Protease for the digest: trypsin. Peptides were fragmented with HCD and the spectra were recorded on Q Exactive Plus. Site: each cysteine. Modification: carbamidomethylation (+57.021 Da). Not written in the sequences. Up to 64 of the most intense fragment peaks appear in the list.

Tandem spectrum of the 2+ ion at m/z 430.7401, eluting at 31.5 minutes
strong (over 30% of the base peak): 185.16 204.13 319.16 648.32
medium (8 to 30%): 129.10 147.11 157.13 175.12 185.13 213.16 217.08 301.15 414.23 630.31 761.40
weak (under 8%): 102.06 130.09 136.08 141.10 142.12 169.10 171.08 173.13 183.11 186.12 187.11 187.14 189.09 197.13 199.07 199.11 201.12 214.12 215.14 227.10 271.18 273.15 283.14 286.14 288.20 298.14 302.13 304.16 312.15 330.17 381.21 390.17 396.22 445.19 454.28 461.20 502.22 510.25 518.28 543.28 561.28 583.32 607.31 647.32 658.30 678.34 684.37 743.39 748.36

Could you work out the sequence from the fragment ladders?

With m/z 430.7401 and charge 2+, the precursor has a neutral mass of 859.466 Da.

y series | from C-terminus | start H2O + H+ (19.018):
y1 147.11: +128.09 = K
y2 204.13: +57.02 = G
y3 319.16: +115.03 = perhaps D
y(n) 648.32: +329.16 = a stretch that the mass alone does not identify
y(n) 761.40: +113.08 = L/I
Between the last y ion and the whole peptide (MH+): 99.07 = V

These steps get as far as VL{329.16}{115.03}GK, leaving the gaps open. Each L may be isoleucine.

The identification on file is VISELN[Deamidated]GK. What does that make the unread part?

329.16 = SEL (calculated 329.159)
115.03 = N[Deamidated] (calculated 115.027)
The peptide's calculated mass is 859.465 Da.

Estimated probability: 0.99
Peak labels: y1 +K = 147.11; y2 +G = 204.13; y3 +N[Deamidated] = 319.16; y6 +SEL = 648.32; y7 +I = 761.40; b2 +VI = 213.16; y1-H2O = 129.10; y1-NH3 = 130.09; y2-H2O = 186.12; y2-NH3 = 187.11; y3-H2O = 301.15; y3-NH3 = 302.13; y4-H2O = 414.23; y5-H2O = 543.28; y6-H2O = 630.31; y7-H2O = 743.39; a2 = 185.16; IS-CO internal = 173.13; IS-H2O internal = 183.11; SE-CO internal = 189.09; SE-H2O internal = 199.07; IS internal = 201.12; SE internal = 217.08; LN[Deamidated]G internal = 286.14; ISE-H2O internal = 312.15; ISE internal = 330.17; SELN[Deamidated] internal = 445.19; imm E = 102.06